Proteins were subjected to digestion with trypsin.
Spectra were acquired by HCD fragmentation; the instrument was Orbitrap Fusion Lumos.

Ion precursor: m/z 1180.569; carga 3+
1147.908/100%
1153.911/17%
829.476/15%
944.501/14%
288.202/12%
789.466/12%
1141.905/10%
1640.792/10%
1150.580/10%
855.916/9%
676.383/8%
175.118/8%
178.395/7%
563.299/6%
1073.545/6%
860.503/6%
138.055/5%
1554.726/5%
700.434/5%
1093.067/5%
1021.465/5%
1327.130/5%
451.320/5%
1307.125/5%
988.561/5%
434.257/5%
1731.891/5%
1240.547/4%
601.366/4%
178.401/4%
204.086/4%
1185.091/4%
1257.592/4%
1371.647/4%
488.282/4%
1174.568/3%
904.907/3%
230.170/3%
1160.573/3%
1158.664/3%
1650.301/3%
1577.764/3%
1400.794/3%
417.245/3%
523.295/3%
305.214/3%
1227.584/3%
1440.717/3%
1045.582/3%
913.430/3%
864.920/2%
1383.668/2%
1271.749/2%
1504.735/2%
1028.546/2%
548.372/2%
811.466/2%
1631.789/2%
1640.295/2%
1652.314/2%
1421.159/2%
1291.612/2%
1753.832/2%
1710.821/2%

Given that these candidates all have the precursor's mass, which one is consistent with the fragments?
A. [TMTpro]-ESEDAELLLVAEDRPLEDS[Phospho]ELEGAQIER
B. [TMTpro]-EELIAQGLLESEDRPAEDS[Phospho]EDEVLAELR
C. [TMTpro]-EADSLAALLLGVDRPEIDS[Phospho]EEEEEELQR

B, peptide [TMTpro]-EELIAQGLLESEDRPAEDS[Phospho]EDEVLAELR.

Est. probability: 99%
Explained peaks: 175.118: y1 | 288.202: y2 | 305.214: whole tag | 417.245: y3 | 434.257: b1 | 488.282: y4 | 563.299: b2 | 601.366: y5 | 676.383: b3 | 700.434: y6 | 789.466: b4 | 811.466: y7-H2O | 829.476: y7 | 855.916: y15-H3PO4²⁺ | 860.503: b5 | 904.907: y15²⁺ | 913.430: y16-H3PO4²⁺ | 944.501: y8 | 988.561: b6 | 1021.465: y18-H3PO4²⁺ | 1028.546: b16²⁺ | 1045.582: b7 | 1073.545: y9 | 1093.067: b17²⁺ | 1147.908: precursor-H3PO4³⁺ | 1150.580: b18²⁺ | 1158.664: b8 | 1174.568: precursor-H2O³⁺ | 1185.091: b19-H3PO4²⁺ | 1227.584: y22-H3PO4²⁺ | 1240.547: y10 | 1257.592: y11-H3PO4 | 1271.749: b9 | 1291.612: y23-H3PO4²⁺ | 1307.125: b21-H3PO4²⁺ | 1327.130: y24-H3PO4²⁺ | 1371.647: b22-H3PO4²⁺ | 1383.668: y25-H3PO4²⁺ | 1400.794: b10 | 1504.735: y27-H3PO4²⁺ | 1554.726: y14-H3PO4 | 1577.764: b26-H3PO4²⁺ | 1710.821: y15-H3PO4 | 1731.891: b13